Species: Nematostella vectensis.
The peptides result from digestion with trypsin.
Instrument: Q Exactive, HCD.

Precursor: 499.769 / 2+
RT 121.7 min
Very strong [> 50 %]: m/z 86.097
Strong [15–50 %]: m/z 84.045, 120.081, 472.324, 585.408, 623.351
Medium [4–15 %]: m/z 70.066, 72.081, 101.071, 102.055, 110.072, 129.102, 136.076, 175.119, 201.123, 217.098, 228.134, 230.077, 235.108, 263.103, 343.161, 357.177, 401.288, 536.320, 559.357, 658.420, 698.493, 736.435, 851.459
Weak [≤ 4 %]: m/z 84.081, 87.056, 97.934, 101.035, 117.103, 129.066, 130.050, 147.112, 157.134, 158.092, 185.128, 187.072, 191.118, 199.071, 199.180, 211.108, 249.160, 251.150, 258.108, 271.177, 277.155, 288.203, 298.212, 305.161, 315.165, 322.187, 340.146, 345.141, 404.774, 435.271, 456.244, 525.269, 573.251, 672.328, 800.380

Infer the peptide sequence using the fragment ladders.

At charge 2+, a precursor m/z of 499.769 gives a neutral mass of 997.523 Da.

y series, C-terminal end first, starting from the mass of water plus a proton (19.018):
y1 175.119: +156.101 = R
y2 322.187: +147.068 = F
y3 435.271: +113.084 = L/I
y4 536.320: +101.049 = T
y5 623.351: +87.031 = S
y6 736.435: +113.084 = L/I
y7 851.459: +115.024 = D
From the final y ion to the full peptide (MH+): 147.07 = F

We match the spectrum to FDISTLFR, calculated mass 997.523 Da. The mass differences alone cannot distinguish L from I.

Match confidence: confident
Peak assignments: 86.097 [immonium L/I], 120.081 [immonium F], 623.351 [y(5)], 263.103 [b(2)], 175.119 [y(1)], 736.435 [y(6)], 235.108 [a(2)], 201.123 [int IS], 536.320 [y(4)], 851.459 [y(7)], 435.271 [y(3)], 305.161 [y(2)-NH3], 158.092 [y(1)-NH3], 322.187 [y(2)]